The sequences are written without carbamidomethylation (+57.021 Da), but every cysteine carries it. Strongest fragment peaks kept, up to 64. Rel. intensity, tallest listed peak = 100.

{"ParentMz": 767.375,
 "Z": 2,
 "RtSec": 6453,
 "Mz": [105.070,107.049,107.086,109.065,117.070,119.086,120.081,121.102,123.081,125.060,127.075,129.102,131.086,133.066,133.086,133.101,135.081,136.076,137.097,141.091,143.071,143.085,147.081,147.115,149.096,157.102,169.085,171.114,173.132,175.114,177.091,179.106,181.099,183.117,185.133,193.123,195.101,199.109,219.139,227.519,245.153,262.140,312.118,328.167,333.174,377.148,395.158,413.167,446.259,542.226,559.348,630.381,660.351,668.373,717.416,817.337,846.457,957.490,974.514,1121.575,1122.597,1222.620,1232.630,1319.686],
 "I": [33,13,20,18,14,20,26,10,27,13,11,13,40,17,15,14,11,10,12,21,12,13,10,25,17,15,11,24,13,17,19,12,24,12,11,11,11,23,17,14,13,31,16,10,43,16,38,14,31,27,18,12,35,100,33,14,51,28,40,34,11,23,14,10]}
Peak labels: {"120.081": "immonium F", "129.102": "y1-H2O", "147.115": "y1", "171.114": "PT-CO internal", "181.099": "PT-H2O internal", "199.109": "PT internal", "262.140": "y2", "312.118": "b3", "333.174": "y3", "395.158": "b4-H2O", "413.167": "b4", "446.259": "y4", "542.226": "b5-H2O", "559.348": "y5", "630.381": "y6", "660.351": "y12^2", "717.416": "y7", "817.337": "b7", "846.457": "y8", "957.490": "y9-NH3", "974.514": "y9", "1121.575": "y10", "1222.620": "y11", "1319.686": "y12"}
Peptide call: (+27.99)-DAPTFQESALIADK
Assignment confidence: fairly high, 90%
Not ruled out: none
Modifications: formylation on the N-terminus; Chemical formula: C67H104N16O25; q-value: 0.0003; Protein: ATP synthase subunit gamma, mitochondrial (ATP3, P38077); Location: 169-182; Organism: Saccharomyces cerevisiae; Stretches of unproven order: D1-A2

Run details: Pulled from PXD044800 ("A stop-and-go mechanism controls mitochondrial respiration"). The sample was taken from Saccharomyces cerevisiae. Recorded for this sample: material: mitochondria. Protein cleavage by trypsin. The measurements were made on Orbitrap Exploris 480.